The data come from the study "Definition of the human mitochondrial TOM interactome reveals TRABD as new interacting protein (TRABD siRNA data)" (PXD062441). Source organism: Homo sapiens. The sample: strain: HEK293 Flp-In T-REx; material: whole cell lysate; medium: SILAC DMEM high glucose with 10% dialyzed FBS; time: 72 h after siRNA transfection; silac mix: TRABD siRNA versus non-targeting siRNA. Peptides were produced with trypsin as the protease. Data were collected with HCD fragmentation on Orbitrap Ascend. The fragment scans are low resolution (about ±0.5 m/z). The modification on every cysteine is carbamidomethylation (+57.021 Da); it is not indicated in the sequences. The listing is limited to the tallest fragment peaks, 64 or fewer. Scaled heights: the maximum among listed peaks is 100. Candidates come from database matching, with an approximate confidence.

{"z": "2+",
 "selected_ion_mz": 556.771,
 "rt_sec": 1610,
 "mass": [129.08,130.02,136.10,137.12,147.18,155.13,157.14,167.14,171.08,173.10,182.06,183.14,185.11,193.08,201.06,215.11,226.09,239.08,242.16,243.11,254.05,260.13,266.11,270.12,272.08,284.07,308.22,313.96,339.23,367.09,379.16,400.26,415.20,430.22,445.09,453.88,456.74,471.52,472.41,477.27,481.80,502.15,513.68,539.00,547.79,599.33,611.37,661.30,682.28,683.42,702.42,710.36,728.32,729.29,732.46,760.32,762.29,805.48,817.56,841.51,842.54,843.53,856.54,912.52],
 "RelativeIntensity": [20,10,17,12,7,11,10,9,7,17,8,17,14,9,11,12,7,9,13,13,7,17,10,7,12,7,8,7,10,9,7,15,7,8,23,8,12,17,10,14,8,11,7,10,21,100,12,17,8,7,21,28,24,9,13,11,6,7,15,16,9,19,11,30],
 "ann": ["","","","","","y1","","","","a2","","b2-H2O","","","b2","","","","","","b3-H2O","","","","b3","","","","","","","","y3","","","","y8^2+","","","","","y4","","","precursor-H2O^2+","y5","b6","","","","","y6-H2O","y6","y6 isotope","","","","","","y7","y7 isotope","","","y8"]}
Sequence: EAALEPSMEK[+8.0142] (prob. 0.99)
Modifications: a heavy SILAC label on K10 | Molecular formula: C40[13C]6H77N9[15N]2O18S | Calculated mass: 1111.5311 Da | Source protein: Growth hormone-inducible transmembrane protein (GHITM, Q9H3K2) | Residues: 64-73 | Protein's organism: Homo sapiens | Order not fixed by the main ion series: E1-A2, M8-E9